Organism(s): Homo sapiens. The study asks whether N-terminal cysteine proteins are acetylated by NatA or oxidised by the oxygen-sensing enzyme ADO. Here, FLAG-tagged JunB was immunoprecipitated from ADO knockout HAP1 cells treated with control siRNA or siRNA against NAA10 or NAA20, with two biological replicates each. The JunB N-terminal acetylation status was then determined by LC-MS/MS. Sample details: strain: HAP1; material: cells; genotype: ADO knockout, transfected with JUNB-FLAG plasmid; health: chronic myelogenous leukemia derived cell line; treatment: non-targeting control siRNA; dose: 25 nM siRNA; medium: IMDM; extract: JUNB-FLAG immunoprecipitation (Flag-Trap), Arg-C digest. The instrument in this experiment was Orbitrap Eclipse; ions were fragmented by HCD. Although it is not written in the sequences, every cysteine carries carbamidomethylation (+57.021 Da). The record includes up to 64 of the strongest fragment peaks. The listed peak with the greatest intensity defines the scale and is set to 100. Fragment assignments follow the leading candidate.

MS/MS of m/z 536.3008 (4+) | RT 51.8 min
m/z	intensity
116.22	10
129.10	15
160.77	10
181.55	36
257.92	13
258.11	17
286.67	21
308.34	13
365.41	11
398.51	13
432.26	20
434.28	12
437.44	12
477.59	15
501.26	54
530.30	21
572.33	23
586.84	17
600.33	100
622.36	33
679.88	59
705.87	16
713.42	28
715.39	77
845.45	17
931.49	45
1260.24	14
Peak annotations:
y(3)	432.26
y(8)	931.49
y(9)++	530.30
y(10)++	586.84
y(11)++	622.36
y(12)++	679.88
y(13)++	715.39
b(4)	501.26
b(5)	600.33
b(6)	713.42
a(5)	572.33
int ADA	258.11
Candidate: VRMNVLADALKSINNAEKR (confidence 99%)
Modifications: none
Elemental formula: C90H160N30O28S
Monoisotopic mass: 2141.1739 Da
Cleavages seen: 9 of 18
Protein's organism: Homo sapiens
Precursor neutral mass: 2141.174 Da